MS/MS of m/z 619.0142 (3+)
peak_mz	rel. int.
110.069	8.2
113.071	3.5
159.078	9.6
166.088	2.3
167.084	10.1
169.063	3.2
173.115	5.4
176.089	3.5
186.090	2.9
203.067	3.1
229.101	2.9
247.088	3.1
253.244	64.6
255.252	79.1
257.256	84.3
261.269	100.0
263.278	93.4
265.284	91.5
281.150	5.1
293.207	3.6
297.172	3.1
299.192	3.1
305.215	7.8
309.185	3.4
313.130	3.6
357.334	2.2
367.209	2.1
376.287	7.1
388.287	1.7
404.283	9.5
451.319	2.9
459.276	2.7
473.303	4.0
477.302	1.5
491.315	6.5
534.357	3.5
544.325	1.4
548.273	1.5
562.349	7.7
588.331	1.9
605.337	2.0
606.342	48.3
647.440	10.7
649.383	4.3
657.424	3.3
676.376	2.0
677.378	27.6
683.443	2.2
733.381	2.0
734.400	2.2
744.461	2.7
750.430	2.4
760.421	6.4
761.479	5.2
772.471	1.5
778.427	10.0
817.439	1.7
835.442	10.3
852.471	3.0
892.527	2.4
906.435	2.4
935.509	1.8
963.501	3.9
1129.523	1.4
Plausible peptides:
#1 (tmtpro)-VSDATGQMNLT(-h2o)K(tmtpro) | probable
Modifications: a TMTpro tag on the N-terminus, dehydration on T11 and a TMTpro tag on K12 | Chemical formula: C67[13C]14H137N17[15N]4O25S | Theoretical neutral mass: 1854.0166 Da | Precursor mass error: +2.2 ppm | Bonds covered: 11 of 11 | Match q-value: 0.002 | Measured neutral mass: 1854.021 Da | Order taken from the database: none
Peak assignments: 305.22 intact tag; 376.29 a1; 404.28 b1; 451.32 y1; 473.30 b2-H2O; 491.32 b2; 534.36 y2; 588.33 b3-H2O; 606.34 b3; 647.44 y3; 649.38 a4; 677.38 b4; 744.46 y4-NH3; 750.43 a5; 760.42 b5-H2O; 761.48 y4; 778.43 b5; 817.44 b6-H2O; 835.44 b6; 892.53 y5; 935.51 a7; 963.50 b7

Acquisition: Organism(s): Cricetulus griseus. The sample: run type: fraction series; strain: CHO-K1 GS; material: cells; extract: tryptic peptides, high pH reversed-phase fraction; fraction: fraction 3. Peptides were generated by digestion with trypsin. Source instrument: timsTOF Pro.